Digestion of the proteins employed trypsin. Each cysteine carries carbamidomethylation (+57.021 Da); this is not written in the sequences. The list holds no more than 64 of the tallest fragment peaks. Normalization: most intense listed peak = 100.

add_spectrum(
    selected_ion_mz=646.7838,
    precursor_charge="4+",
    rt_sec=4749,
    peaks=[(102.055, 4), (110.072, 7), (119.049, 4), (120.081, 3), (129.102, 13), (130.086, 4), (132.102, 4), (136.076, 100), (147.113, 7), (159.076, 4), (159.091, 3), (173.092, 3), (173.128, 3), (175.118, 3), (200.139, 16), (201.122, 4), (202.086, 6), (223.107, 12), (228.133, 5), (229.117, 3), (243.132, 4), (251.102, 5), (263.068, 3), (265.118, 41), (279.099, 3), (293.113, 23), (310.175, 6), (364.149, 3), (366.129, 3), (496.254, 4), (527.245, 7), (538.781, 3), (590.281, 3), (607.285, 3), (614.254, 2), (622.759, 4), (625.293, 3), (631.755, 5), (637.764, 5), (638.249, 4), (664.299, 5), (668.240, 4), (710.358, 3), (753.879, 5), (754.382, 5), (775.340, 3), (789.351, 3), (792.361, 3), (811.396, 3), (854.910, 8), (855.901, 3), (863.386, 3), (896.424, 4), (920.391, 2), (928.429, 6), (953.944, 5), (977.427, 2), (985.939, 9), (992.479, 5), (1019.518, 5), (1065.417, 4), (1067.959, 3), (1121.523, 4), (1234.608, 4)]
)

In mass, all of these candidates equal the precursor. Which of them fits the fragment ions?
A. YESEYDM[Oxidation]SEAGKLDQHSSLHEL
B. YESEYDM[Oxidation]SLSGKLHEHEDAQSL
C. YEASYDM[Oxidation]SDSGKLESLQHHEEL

Answer C: YEASYDM[Oxidation]SDSGKLESLQHHEEL.

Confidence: 0.99
Ions assigned: {"132.102": "y1", "527.245": "y4", "664.299": "y5", "792.361": "y6", "992.479": "y8", "1121.523": "y9", "1234.608": "y10", "710.358": "y12²⁺", "753.879": "y13²⁺", "811.396": "y14²⁺", "854.910": "y15²⁺", "928.429": "y16²⁺", "985.939": "y17²⁺", "293.113": "b2", "364.149": "b3", "775.340": "b20³⁺", "243.132": "y2-H2O", "896.424": "y16-CH4SO²⁺", "953.944": "y17-CH4SO²⁺", "977.427": "y17-NH3²⁺", "265.118": "a2", "159.076": "internal AS", "173.128": "internal SL-CO", "201.122": "internal SL", "223.107": "internal SY-CO", "251.102": "internal SY", "263.068": "internal DM[Oxidation]", "279.099": "internal YD", "366.129": "internal SYD", "102.055": "imm. E", "110.072": "imm. H", "136.076": "imm. Y", "754.382": "y13²⁺ iso1"}